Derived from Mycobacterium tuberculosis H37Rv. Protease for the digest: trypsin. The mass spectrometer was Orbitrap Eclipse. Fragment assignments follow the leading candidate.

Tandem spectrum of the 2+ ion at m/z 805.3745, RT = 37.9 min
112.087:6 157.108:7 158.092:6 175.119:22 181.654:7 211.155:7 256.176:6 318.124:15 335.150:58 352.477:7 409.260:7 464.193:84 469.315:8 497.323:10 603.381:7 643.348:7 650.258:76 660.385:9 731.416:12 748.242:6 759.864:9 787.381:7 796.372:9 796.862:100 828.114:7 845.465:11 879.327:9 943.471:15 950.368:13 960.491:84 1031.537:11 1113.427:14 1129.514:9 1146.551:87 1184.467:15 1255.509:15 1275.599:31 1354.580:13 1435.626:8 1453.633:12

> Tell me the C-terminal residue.
The residue is arginine (R).

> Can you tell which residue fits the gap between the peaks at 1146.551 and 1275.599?
Observed 129.048, residue mass 129.043, matched to glutamate (E).

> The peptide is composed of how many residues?
Residues: 14.

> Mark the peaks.
y(1) at 175.119 | y(2) at 335.150 | y(3) at 464.193 | y(5) at 650.258 | y(7) at 879.327 | y(8) at 950.368 | y(9) at 1113.427 | y(10) at 1184.467 | y(11) at 1255.509 | y(12) at 1354.580 | y(13) at 1453.633 | b(2) at 256.176 | b(5) at 497.323 | b(6) at 660.385 | b(7) at 731.416 | b(8) at 845.465 | b(9) at 960.491 | b(10) at 1031.537 | b(11) at 1146.551 | b(12) at 1275.599 | b(13) at 1435.626 | y(1)-H2O at 157.108 | y(1)-NH3 at 158.092 | y(2)-NH3 at 318.124 | b(4)-NH3 at 409.260 | b(6)-NH3 at 643.348 | b(9)-NH3 at 943.471 | b(11)-NH3 at 1129.514 | parent-H2O²⁺ at 796.372 | parent-NH3²⁺ at 796.862 | immonium R-NH3 at 112.087

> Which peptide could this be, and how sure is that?
RVVAAYANDADEC[Carbamidomethyl]R - very strong, 99%

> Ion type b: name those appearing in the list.
b2, b5, b6, b7, b8, b9, b10, b11, b12 and b13.

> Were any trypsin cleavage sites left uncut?
Missed cleavages: 1; C-terminal to R1.

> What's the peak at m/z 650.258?
That's y(5) at m/z 650.258, in other words the last 5 residues (ADECR), charge 1+.

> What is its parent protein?
Uncharacterized protein (Rv3489, I6YC91), residues 26 to 39.